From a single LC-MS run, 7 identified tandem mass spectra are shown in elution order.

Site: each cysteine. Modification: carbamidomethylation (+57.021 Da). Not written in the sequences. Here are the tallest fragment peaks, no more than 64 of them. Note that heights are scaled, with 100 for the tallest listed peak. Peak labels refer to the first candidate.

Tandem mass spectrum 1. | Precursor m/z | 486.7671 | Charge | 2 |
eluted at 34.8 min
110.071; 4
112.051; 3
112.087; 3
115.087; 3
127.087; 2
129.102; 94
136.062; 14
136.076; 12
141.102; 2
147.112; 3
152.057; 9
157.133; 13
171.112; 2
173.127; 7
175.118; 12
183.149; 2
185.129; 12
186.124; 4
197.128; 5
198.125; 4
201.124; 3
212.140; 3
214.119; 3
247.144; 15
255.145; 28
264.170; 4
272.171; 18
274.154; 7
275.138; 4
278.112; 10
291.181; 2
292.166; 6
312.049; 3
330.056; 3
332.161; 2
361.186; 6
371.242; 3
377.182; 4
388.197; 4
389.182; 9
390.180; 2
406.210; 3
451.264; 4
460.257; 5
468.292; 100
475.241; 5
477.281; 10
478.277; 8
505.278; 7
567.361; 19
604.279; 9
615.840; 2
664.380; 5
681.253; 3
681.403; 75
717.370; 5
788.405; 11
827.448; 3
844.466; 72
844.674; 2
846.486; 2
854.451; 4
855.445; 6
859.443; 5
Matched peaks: y1 +R 175.118, y3 +YH 475.241, y4 +E 604.279, y5 +L 717.370, y6 +A 788.405, y7 +A 859.443, b2 +LA 185.129, a2 157.133, H immonium 110.071, R-NH3 immonium 112.087, Y immonium 136.076
ID: LAALEYHR 90%
Mods: none
Calculated mass: 971.5189 Da
Precursor mass error: +0.8 ppm
Matched intensity: 13%
Backbone bonds with an ion: 6 of 7
Protein's organism: Cupriavidus metallidurans
Measured neutral mass: 971.520 Da
Probably mixed in: KYNVPVPR, charge 2, m/z 486.78; its peaks: y2 272.171, b2 292.166, y3 371.242, b3 406.210, y4 468.292, b4 505.278, y5 567.361, y6 681.403, y7 844.466

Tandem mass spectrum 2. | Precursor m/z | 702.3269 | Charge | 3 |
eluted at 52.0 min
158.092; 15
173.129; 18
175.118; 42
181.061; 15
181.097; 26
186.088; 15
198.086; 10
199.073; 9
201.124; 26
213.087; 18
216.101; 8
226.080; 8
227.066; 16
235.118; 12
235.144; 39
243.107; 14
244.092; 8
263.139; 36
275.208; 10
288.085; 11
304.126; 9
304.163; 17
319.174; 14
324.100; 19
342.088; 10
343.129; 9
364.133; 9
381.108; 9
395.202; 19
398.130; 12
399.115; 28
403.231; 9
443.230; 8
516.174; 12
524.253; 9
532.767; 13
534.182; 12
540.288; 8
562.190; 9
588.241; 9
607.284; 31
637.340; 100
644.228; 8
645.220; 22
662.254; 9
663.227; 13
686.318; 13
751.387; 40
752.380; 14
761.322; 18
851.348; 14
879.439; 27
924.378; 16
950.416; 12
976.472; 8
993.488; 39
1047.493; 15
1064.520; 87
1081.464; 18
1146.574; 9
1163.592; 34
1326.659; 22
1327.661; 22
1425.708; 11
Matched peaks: y1 +R 175.118, y2 +E 304.163, y3 +V 403.231, y4 +H 540.288, y5 +P 637.340, y5^2 319.174, y6 +N 751.387, y7 +Q 879.439, y8 +N 993.488, y9 +A 1064.520, y9^2 532.767, y10 +V 1163.592, y11 +Y 1326.659, y12 +V 1425.708, b2 +QD 244.092, y1-NH3 158.092, y8-NH3 976.472, y9-NH3 1047.493, y9-NH3^2 524.253, y10-NH3 1146.574, b2-H2O 226.080, b2-NH3 227.066, b3-NH3 342.088, b4-H2O 398.130, b4-NH3 399.115, b6-H2O 662.254, b6-NH3 663.227, b7-H2O 761.322, b8-H2O 924.378, a2 216.101, internal TV-CO 173.129, internal AN 186.088, internal TV 201.124, internal PH 235.118, internal VY-CO 235.144, internal NQ 243.107, internal VY 263.139, y11+i 1327.661
ID: QDDGYTVYVANQNPHVER 99%
Mods: none
Calculated mass: 2103.9610 Da
Precursor mass error: -1.0 ppm
Matched intensity: 70%
Backbone bonds with an ion: 13 of 17
Protein's organism: Cupriavidus metallidurans
Measured neutral mass: 2103.959 Da

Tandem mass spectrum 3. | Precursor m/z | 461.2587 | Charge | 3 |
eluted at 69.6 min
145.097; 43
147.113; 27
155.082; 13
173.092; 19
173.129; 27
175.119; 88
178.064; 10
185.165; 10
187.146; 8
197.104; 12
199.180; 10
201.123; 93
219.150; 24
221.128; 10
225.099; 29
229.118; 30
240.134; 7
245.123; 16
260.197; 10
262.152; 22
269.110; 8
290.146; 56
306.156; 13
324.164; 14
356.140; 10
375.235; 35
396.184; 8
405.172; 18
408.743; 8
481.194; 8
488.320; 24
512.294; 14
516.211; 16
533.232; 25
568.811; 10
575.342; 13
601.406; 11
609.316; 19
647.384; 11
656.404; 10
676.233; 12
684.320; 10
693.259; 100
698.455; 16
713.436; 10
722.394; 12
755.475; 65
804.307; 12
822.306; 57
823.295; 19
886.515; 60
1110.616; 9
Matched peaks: y1 +R 175.119, y2 +S 262.152, y3 +L 375.235, y4 +L 488.320, y5 +L 601.406, y6 +P 698.455, y7 +G 755.475, y8 +M 886.515, y9^2 +H 512.294, y10 +S 1110.616, b2 +AT 173.092, b7 684.320, y2-NH3 245.123, b2-H2O 155.082, a2 145.097, internal SHM 356.140
ID: ATVSHMGPLLLSR 99%
Mods: none
Calculated mass: 1380.7548 Da
Precursor mass error: -0.4 ppm
Matched intensity: 37%
Backbone bonds with an ion: 11 of 12
Protein's organism: Cupriavidus metallidurans
Measured neutral mass: 1380.754 Da

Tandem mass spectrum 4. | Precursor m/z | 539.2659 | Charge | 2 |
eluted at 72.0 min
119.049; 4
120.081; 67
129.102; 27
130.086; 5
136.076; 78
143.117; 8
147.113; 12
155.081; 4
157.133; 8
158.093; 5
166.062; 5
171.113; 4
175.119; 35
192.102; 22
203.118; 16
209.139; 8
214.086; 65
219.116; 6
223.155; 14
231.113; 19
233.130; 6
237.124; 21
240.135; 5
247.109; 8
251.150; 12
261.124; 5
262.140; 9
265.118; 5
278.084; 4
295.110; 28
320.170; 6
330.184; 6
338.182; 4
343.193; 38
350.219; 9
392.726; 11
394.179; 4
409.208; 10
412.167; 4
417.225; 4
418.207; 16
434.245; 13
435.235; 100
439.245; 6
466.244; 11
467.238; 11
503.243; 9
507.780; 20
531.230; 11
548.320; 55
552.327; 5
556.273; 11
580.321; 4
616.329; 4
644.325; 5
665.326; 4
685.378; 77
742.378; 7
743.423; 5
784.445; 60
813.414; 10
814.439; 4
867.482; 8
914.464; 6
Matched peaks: y1 +K 147.113, y2 +D 262.140, y3 +F 409.208, y4 +F 556.273, y6 +SV 742.378, y7 +A 813.414, y8 +T 914.464, b2 +YT 265.118, y1-H2O 129.102, y1-NH3 130.086, b2-H2O 247.109, a2 237.124, F immonium 120.081, Y immonium 136.076
ID: YTASVFFDK 99%
Mods: none
Calculated mass: 1076.5179 Da
Precursor mass error: -0.6 ppm
Matched intensity: 26%
Backbone bonds with an ion: 7 of 8
Protein's organism: Cupriavidus metallidurans
Measured neutral mass: 1076.517 Da

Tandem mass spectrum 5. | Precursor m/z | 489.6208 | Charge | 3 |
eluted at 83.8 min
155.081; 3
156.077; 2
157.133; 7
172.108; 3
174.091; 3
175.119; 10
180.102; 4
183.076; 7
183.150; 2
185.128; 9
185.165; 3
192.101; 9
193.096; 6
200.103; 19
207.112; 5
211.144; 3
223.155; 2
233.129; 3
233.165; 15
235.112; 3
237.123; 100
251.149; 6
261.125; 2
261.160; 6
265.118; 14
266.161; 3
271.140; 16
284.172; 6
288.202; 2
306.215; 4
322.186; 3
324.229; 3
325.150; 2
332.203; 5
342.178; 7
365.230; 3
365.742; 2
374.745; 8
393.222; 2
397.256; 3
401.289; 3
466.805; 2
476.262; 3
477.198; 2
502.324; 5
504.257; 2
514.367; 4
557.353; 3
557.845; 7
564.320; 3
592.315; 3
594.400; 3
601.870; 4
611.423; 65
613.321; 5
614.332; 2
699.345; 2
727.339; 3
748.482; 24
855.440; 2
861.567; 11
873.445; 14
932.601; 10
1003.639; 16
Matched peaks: y1 +R 175.119, y2 +L 288.202, y3 +L 401.289, y4 +L 514.367, y5 +P 611.423, y5^2 306.215, y6 +H 748.482, y6^2 374.745, y7 +L 861.567, y8 +A 932.601, y8^2 466.805, y9 +A 1003.639, y9^2 502.324, y11^2 +AQ 601.870, b2 +TY 265.118, y5-NH3 594.400, a2 237.123, internal AL-CO 157.133, internal AQ-CO 172.108, internal PL-CO 183.150, internal AL 185.128, internal AQ 200.103, internal PL 211.144, internal LH-CO 223.155, internal LH 251.149, internal AQA 271.140, internal ALH 322.186, internal PLL 324.229, internal AQAA 342.178, internal AALH 393.222
ID: TYAQAALHPLLLR 99%
Mods: none
Calculated mass: 1465.8405 Da
Precursor mass error: +0.0 ppm
Matched intensity: 72%
Backbone bonds with an ion: 10 of 12
Protein's organism: Cupriavidus metallidurans
Measured neutral mass: 1465.841 Da

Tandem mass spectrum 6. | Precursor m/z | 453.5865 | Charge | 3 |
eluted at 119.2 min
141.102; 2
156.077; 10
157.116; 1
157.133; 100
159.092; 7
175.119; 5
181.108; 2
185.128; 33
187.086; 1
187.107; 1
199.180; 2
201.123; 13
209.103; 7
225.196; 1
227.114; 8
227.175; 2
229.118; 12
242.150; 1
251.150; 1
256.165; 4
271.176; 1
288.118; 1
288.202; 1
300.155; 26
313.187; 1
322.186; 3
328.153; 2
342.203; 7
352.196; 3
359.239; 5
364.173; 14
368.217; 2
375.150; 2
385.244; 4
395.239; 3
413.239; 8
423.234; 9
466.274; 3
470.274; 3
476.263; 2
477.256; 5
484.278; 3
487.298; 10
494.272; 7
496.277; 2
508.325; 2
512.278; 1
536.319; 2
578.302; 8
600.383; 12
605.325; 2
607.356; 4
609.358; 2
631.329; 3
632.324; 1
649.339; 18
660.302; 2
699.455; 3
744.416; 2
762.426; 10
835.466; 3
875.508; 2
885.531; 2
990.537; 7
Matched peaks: y1 +R 175.119, y2 +L 288.202, y3 +A 359.239, y4 +Q 487.298, y5 +L 600.383, y6 +V 699.455, y7 +W 885.531, b2 +VS 187.107, b6 660.302, y2-NH3 271.176, y4-NH3 470.274, W immonium 159.092
ID: VSSAEWVLQALR 90%
Mods: none
Calculated mass: 1357.7354 Da
Precursor mass error: +1.7 ppm
Matched intensity: 12%
Backbone bonds with an ion: 8 of 11
Protein's organism: Cupriavidus metallidurans
Measured neutral mass: 1357.738 Da

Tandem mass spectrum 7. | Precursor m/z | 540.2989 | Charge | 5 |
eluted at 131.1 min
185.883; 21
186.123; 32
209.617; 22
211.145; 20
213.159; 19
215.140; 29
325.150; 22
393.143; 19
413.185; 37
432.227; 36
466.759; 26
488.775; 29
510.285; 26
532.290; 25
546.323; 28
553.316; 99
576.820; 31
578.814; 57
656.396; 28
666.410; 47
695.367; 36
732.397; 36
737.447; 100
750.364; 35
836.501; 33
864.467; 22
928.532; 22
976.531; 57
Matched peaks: y5 553.316, y6 +I 666.410, y7 +A 737.447, y8 +V 836.501, b6 750.364, b7^2 +L 432.227, b8 +L 976.531, b8^2 488.775, b10-H2O^2 578.814, internal LP 211.145, internal VL 213.159
ID: TFQHVHLLPTMTVLENVAIGAHLR 90%
Mods: none
Calculated mass: 2696.4585 Da
Precursor mass error: -0.1 ppm
Matched intensity: 53%
Backbone bonds with an ion: 7 of 23
Protein's organism: Cupriavidus metallidurans
Measured neutral mass: 2696.458 Da

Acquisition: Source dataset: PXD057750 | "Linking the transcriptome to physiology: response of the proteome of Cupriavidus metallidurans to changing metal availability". The biological material was derived from Cupriavidus metallidurans CH34. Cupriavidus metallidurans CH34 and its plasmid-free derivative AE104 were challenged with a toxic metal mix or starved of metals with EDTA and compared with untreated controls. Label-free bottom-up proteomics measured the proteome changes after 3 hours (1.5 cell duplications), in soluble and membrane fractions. Sample details: medium: Tris-buffered mineral salt medium with sodium gluconate. The digesting enzyme was trypsin. The measurements used Orbitrap Exploris 480 as the mass spectrometer and HCD for fragmentation.